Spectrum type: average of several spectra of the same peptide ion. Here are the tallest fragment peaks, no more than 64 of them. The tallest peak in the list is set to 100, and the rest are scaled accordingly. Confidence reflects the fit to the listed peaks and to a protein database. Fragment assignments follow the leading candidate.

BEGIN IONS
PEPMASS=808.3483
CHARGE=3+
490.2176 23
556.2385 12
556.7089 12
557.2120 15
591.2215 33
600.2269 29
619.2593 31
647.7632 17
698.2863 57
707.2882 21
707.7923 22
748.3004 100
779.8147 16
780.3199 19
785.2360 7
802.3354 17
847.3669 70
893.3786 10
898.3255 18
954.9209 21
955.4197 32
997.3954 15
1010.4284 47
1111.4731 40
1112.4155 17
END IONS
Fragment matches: y4 (490.2176); y9²⁺ (556.2385); b9²⁺ (556.7089); b9²⁺ isotope (557.2120); b10-H2O²⁺ (591.2215); b10²⁺ (600.2269); y5 (619.2593); b11-H2O²⁺ (647.7632); b12-H2O²⁺ (698.2863); b12²⁺ (707.2882); b12²⁺ isotope (707.7923); y6 (748.3004); b13-H2O²⁺ (779.8147); b13-H2O²⁺ isotope (780.3199); b6 (785.2360); precursor-H2O³⁺ (802.3354); y7 (847.3669); b7 (898.3255); b8 (997.3954); y8 (1010.4284); y9 (1111.4731); b9 (1112.4155)
Ranking:
  EC[+57.0215]QHDDIVDSLTYVEEGEER | secure, 99%
Modified residues: carbamidomethylation on C2 | Molecular formula: C99H151N27O42S | Monoisotopic mass: 2422.0231 Da | Intensity explained: 91% | Order not shown by the fragments: E1-D6, G17-R20

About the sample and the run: Biological source: Zea mays. Ions fragmented via CID.